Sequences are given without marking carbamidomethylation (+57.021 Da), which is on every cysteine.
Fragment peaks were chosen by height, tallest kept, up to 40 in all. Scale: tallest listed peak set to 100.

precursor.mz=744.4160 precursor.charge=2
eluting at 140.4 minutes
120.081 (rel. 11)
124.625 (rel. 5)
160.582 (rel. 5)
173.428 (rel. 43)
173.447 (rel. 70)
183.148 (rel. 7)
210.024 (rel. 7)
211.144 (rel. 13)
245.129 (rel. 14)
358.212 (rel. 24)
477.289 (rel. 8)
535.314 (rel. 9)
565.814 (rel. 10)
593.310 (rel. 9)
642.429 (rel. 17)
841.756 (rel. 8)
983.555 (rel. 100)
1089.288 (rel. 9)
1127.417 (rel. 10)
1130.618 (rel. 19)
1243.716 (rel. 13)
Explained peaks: y8 = 983.555 | b3 = 358.212 | y9 = 1130.618 | y5 = 642.429 | b2 = 245.129 | PL internal = 211.144 | y10 = 1243.716 | imm F = 120.081 | y9(2+) = 565.814 | PL-CO internal = 183.148
Interpretation: FPLFPEDILLQR (0.90)
PTMs: none
Elemental formula: C72H110N16O18
Monoisotopic mass: 1486.8184 Da
Matched intensity: 55%
Cleavages seen: 4 of 11
Source protein: Kelch-like protein 36 (Klhl36, Q8R124)
Position in protein: 236-247

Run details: This sample is of Mus musculus origin. Sample conditions: material: testis lysate; treatment: SLX/SLXL1 antibody immunoprecipitation. Protease used: trypsin. Tandem mass spectra were obtained by HCD.